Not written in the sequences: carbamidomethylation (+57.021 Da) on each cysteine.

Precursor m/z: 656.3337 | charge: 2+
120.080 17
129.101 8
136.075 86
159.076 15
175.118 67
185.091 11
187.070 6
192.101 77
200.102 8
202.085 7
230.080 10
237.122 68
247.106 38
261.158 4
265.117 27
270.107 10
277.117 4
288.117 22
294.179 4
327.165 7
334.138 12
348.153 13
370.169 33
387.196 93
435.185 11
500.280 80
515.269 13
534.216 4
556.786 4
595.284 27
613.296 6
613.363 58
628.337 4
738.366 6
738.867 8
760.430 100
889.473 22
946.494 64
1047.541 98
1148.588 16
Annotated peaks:
  120.080 imm(F)
  136.075 imm(Y)
  159.076 internal-TG
  175.118 y1
  187.070 internal-GE
  237.122 a2
  247.106 b2-H2O
  261.158 internal-FI
  265.117 b2
  270.107 internal-TGE-H2O
  277.117 internal-EF
  288.117 internal-TGE
  334.138 internal-GEF
  348.153 b3-H2O
  370.169 y3-NH3
  387.196 y3
  435.185 internal-TGEF
  500.280 y4
  515.269 y9-H2O++
  534.216 b5-H2O
  613.363 y5
  760.430 y6
  889.473 y7
  946.494 y8
  1047.541 y9
  1148.588 y10
Possible peptides:
#1 YTTGEFILPDR (confident, 99%)
Modified residues: none | Monoisotopic mass: 1310.6507 Da | Explained intensity: 84% | Bond coverage: 9 of 10 | Measured neutral mass: 1310.653 Da | Peptide ends: one end was not made by the enzyme | Residues whose order the peaks leave open: P9-D10

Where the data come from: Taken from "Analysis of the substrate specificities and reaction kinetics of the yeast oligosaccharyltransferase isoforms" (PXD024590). The sample comes from Saccharomyces cerevisiae. Immunopurified OST complexes (Ost4-1D4 tag) digested by FASP with trypsin; for site occupancy, peptides deglycosylated with EndoH; C18 ZipTip desalting; nanoLC C18 on Q Exactive, HCD data-dependent MS/MS (400–2000 m/z for occupancy, 800–2000 m/z for glycoprofiling). Sample details: strain: BY4742 derivative; material: purified oligosaccharyltransferase complex; genotype: OST3 complex only (ost6 deletion, OST3 overexpression, OST4-1D4 tag); extract: tryptic peptides, EndoH deglycosylated. Protease: trypsin. Which instrument and fragmentation? Q Exactive and HCD.